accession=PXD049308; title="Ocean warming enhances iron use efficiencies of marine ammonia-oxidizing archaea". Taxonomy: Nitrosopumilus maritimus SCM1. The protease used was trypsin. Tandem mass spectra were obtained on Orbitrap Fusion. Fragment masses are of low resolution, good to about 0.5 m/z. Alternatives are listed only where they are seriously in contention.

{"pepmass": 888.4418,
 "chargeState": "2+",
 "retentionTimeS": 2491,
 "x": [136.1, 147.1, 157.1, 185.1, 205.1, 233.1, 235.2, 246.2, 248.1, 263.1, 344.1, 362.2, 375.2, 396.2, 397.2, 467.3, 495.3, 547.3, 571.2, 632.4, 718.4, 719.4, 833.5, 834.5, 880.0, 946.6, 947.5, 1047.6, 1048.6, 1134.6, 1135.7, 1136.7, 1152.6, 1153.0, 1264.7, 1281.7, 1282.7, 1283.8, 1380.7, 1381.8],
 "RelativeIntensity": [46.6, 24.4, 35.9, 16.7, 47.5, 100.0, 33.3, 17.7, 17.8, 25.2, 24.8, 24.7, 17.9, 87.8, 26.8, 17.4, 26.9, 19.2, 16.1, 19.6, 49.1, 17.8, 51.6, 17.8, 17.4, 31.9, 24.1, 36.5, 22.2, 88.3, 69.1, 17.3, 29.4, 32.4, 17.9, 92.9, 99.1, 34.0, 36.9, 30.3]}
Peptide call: TMYVFSTLDGNGMIVK (99%)
Mods: none; Monoisotopic mass: 1774.8634 Da; Explained intensity: 70%; Bond coverage: 11 of 15; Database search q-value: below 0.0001; Species: Nitrosopumilus maritimus; Observed mass: 1774.869 Da; Residues the ladder does not order: T1-M2, G10-N11, G12-I14
Peaks accounted for: 136.1 [immonium Y]; 147.1 [y1]; 205.1 [a2]; 233.1 [b2]; 246.2 [y2]; 396.2 [b3]; 397.2 [b3 isotope]; 467.3 [a4]; 495.3 [b4]; 547.3 [y5]; 632.4 [y12-H2O++]; 718.4 [y7]; 719.4 [y7 isotope]; 833.5 [y8]; 834.5 [y8 isotope]; 946.6 [y9]; 947.5 [y9 isotope]; 1047.6 [y10]; 1048.6 [y10 isotope]; 1134.6 [y11]; 1135.7 [y11 isotope]; 1264.7 [y12-NH3]; 1281.7 [y12]; 1380.7 [y13]; 1381.8 [y13 isotope]